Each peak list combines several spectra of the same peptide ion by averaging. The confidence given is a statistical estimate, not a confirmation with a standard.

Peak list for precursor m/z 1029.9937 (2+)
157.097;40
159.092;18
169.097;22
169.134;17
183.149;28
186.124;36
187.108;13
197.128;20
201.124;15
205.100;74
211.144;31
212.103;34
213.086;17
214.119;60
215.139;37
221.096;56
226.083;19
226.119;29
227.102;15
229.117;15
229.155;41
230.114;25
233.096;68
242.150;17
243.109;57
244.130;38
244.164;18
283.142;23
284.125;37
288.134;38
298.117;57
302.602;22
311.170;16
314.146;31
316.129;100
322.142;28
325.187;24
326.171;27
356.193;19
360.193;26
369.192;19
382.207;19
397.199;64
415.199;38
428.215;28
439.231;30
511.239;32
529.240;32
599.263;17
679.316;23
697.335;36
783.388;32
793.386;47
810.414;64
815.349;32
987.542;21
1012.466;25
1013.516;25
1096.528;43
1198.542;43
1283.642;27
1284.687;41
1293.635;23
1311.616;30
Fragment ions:
316.129 → b2
810.414 → b7
298.117 → b2-H2O
221.096 → y2
793.386 → b7-NH3
1198.542 → b11
415.199 → b3
288.134 → a2
697.335 → b6
511.239 → b4-H2O
529.240 → b4
314.146 → ANQ internal
1311.616 → b12
322.142 → y3
1283.642 → a12
1012.466 → b9
679.316 → b6-H2O
283.142 → NPA internal
1293.635 → b12-H2O
382.207 → VNPA internal
356.193 → NQI internal
159.092 → Imm-W
599.263 → PAIDSN(deam) internal
311.170 → VNP internal
Leading candidate: EWVNPAIDSN(deam)ALANQITMA [almost certain]
Modifications: deamidation on N10 | Chemical formula: C89H139N23O31S | Calculated mass: 2057.9728 Da | Explained intensity: 40% | Backbone bonds with an ion: 10 of 18

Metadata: The sample analysed here came from Escherichia coli. Fragmented by HCD.